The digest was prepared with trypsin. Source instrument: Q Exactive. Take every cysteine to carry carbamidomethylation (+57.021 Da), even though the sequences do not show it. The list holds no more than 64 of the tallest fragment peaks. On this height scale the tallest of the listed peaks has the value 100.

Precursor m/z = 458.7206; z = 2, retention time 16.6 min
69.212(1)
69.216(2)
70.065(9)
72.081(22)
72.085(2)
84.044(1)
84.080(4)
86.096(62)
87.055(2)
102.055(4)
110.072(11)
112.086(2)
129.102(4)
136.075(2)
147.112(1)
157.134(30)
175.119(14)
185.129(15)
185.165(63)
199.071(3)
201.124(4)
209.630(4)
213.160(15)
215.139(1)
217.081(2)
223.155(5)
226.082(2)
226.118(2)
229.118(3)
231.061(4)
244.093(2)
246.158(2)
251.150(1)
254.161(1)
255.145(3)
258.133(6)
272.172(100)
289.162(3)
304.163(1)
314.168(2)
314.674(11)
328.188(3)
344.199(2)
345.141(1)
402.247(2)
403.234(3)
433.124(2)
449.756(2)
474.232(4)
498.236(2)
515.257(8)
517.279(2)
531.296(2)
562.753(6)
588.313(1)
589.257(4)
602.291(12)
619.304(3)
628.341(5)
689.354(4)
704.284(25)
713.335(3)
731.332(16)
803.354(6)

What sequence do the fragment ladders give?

The precursor is at m/z 458.7206, its charge is 2+, and its neutral mass is 915.427 Da.

y ladder from the C-terminus, baseline water + proton = 19.018:
y1 175.119: +156.101 = R
y2 272.172: +97.053 = P
y4 474.232: +202.060 = a mass that would fit A + M, or D + S
y5 589.257: +115.025 = D
y6 704.284: +115.027 = D
y7 803.354: +99.070 = V
The whole peptide (MH+) lies 113.08 above the last y ion, matching L/I

We read the b series from the N-terminus, starting from a proton (1.007):
b2 213.160: +212.153 = a mass that would fit L/I + V
b3 328.188: +115.028 = D

These steps get as far as LVDD[202.060 Da]PR, leaving the gaps open. Read L as L or I.

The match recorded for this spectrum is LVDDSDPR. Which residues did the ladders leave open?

Gap 202.060 -> SD (202.059)
Total: 915.430 Da calculated, 915.427 Da from the precursor.

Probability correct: 0.99
Annotation:
175.12	y1 +R
272.17	y2 +P
474.23	y4 +SD
589.26	y5 +D
704.28	y6 +D
803.35	y7 +V
213.16	b2 +LV
328.19	b3 +D
254.16	y2-H2O
255.15	y2-NH3
185.17	a2
231.06	internal DD
433.12	internal DDSD
70.07	immonium P
72.08	immonium V
86.10	immonium L/I
112.09	immonium R-NH3